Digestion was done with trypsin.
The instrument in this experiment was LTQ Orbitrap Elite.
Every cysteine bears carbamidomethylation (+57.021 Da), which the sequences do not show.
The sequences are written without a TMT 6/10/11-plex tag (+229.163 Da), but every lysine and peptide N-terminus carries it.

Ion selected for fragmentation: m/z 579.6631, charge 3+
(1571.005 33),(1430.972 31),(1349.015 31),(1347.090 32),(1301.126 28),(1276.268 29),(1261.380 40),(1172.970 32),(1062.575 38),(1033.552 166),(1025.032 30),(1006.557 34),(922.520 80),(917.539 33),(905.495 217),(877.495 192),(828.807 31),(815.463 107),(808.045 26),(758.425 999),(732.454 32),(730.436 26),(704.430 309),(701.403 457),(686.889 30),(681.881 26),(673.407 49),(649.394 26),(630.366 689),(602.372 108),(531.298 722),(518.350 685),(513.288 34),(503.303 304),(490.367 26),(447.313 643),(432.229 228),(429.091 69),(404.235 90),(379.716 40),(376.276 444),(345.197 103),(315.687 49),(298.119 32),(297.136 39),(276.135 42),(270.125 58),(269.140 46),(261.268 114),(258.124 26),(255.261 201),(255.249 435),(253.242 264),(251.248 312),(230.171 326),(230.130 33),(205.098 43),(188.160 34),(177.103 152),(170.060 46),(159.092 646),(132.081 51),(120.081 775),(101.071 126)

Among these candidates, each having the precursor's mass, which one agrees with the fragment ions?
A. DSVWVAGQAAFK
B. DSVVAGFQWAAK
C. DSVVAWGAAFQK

Candidate B. Matched b and y fragment ions: 4 for A, 12 for B and 6 for C.

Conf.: almost certain
Explained peaks: y1 at 376.276, y2 at 447.313, y3 at 518.350, y4 at 704.430, b1 at 345.197, b2 at 432.229, b3 at 531.298, b4 at 630.366, b5 at 701.403, b6 at 758.425, b7 at 905.495, b8 at 1033.552, y5-NH3 at 815.463, b3-H2O at 513.288, a2 at 404.235, a3 at 503.303, a4 at 602.372, a5 at 673.407, a7 at 877.495, GF-CO internal at 177.103, GF internal at 205.098, WA-CO internal at 230.130, WA internal at 258.124, FQ internal at 276.135, imm Q at 101.071, imm F at 120.081, imm W at 159.092, intact tag at 230.171